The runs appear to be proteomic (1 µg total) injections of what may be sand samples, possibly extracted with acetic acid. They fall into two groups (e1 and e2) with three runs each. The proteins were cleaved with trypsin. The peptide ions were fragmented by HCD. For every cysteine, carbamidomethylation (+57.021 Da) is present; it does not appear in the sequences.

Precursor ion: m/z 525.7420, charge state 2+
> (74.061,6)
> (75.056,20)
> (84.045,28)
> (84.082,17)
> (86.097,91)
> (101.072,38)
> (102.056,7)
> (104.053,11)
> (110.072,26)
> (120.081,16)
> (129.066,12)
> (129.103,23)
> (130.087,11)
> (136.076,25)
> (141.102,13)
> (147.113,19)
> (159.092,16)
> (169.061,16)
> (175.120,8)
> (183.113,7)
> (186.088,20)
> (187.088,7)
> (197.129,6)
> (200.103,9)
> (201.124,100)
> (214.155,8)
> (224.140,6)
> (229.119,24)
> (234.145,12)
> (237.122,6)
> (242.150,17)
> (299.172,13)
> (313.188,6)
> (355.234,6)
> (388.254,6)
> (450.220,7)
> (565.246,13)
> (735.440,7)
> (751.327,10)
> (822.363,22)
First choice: DIAWDSESK 99%
PTMs: none
Chemical formula: C45H67N11O18
Calculated mass: 1049.4666 Da
Intensity explained: 56%
Observed mass: 1049.469 Da
Order not fixed by the main ion series: D1-I2, S6-E7
Marked peaks: 147.113 is y1 +K, 234.145 is y2 +S, 450.220 is y4 +SE, 565.246 is y5 +D, 751.327 is y6 +W, 822.363 is y7 +A, 229.119 is b2 +DI, 129.103 is y1-H2O, 130.087 is y1-NH3, 201.124 is a2, 84.045 is imm. E-H2O, 84.082 is imm. K-NH3, 86.097 is imm. L/I, 102.056 is imm. E, 159.092 is imm. W